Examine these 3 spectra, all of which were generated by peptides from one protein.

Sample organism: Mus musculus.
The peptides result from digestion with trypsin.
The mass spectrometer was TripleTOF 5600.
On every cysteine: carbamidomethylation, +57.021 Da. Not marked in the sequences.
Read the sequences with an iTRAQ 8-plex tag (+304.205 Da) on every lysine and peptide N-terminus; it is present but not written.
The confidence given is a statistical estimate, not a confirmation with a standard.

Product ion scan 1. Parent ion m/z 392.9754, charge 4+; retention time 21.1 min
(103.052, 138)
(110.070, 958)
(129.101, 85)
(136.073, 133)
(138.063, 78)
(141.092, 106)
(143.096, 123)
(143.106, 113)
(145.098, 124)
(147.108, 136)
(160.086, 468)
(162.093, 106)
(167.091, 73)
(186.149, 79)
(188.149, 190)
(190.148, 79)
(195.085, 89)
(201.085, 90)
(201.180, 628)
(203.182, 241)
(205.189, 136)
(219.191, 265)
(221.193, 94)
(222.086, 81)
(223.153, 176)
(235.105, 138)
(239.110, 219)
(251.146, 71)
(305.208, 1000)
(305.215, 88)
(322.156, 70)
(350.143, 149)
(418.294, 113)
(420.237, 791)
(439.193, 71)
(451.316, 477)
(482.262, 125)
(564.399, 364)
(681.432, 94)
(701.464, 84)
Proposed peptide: DFAETHIK
Confidence: almost certain
Not ruled out: nothing close
Marked peaks:
imm H: 110.070
tag ion: 305.215
b1: 420.237
int AETH: 439.193
y1: 451.316
y2: 564.399
y3: 701.464

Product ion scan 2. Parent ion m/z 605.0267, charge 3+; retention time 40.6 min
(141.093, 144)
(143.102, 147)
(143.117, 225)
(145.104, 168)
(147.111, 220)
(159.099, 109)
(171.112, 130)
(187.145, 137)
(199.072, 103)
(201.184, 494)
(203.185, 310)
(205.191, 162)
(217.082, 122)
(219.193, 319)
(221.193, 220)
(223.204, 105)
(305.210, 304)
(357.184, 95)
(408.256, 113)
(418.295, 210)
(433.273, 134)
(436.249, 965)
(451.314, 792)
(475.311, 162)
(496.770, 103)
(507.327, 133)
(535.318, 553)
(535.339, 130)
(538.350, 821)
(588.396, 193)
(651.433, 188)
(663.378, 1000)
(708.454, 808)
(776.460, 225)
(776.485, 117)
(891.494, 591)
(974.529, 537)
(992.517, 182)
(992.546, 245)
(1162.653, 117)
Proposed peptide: MVAGLDTIGLSK
Confidence: almost certain
Not ruled out: nothing close
Marked peaks:
int VA-CO: 143.117
int VA: 171.112
int DT-H2O: 199.072
int DT: 217.082
tag ion: 305.210
a1: 408.256
b1: 436.249
y1: 451.314
a2: 507.327
b2: 535.318
y2: 538.350
y3: 651.433
b4: 663.378
y4: 708.454
b5: 776.460
b6: 891.494
b7-H2O: 974.529
b7: 992.546
b9: 1162.653

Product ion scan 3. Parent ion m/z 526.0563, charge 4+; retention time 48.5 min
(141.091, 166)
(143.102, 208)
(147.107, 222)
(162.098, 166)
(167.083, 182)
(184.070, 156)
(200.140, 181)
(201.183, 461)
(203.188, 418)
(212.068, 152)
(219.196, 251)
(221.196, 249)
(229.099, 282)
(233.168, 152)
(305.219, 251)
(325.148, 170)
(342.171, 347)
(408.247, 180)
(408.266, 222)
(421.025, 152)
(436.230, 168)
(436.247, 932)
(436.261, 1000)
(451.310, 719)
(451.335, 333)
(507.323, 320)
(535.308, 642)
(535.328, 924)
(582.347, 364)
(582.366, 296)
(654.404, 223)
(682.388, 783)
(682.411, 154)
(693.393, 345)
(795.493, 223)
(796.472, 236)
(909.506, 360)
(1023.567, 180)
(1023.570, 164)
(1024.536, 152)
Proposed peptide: MVFINNIALAQMK
Confidence: almost certain
Not ruled out: nothing close
Marked peaks:
a1: 408.266
b1: 436.247
y1: 451.310
a2: 507.323
b2: 535.328
y2: 582.366
a3: 654.404
b3: 682.388
y3-NH3: 693.393
b5: 909.506
b6: 1023.567

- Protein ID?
  Leucine-rich PPR motif-containing protein, mitochondrial (Lrpprc, Q6PB66).

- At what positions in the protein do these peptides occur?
  DFAETHIK (1090-1097), MVAGLDTIGLSK (1163-1174), MVFINNIALAQMK (1175-1187).

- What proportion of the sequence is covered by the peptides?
  covered=33; length=1392 residues; coverage=2%